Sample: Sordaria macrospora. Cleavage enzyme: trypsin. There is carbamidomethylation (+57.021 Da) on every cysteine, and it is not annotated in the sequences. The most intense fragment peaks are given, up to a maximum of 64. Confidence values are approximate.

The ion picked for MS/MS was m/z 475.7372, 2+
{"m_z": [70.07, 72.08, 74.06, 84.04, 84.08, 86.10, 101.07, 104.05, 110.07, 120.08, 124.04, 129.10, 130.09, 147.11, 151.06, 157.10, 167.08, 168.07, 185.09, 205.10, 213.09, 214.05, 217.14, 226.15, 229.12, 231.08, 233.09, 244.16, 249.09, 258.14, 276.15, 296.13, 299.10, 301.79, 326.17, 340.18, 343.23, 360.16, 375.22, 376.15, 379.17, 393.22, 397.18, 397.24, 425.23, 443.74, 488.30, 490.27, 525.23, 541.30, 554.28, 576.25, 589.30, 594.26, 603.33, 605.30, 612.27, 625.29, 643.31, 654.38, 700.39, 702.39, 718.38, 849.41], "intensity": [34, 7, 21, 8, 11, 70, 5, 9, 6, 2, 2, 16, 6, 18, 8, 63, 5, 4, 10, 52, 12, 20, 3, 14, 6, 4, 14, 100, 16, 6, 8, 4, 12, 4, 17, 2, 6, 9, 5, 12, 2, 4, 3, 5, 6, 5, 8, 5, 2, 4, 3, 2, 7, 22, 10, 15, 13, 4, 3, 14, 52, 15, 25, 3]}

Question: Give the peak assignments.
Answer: {"147.11": "y1 +K", "244.16": "y2 +P", "343.23": "y3 +V", "490.27": "y4 +M[+15.9949]", "605.30": "y5 +D", "718.38": "y6 +I", "849.41": "y7 +M", "233.09": "b2 +TM", "129.10": "y1-18", "130.09": "y1-17", "226.15": "y2-18", "654.38": "y6-64", "643.31": "b6-64", "74.06": "a1", "205.10": "a2", "443.74": "precursor-64^2", "229.12": "int ID", "360.16": "int MID", "376.15": "int IDM[+15.9949]", "70.07": "immonium P", "72.08": "immonium V", "84.08": "immonium K-17", "86.10": "immonium L/I", "104.05": "immonium M"}

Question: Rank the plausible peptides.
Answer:
  TMIDM[+15.9949]VPK (strong)
Looks chimeric with: ASHTAGSLPDLVEK (3+, m/z 475.58): y2 276.15, b3 296.13, y3 375.22, b4 397.18, y4 488.30, y5 603.33, b7 612.27, y6 700.39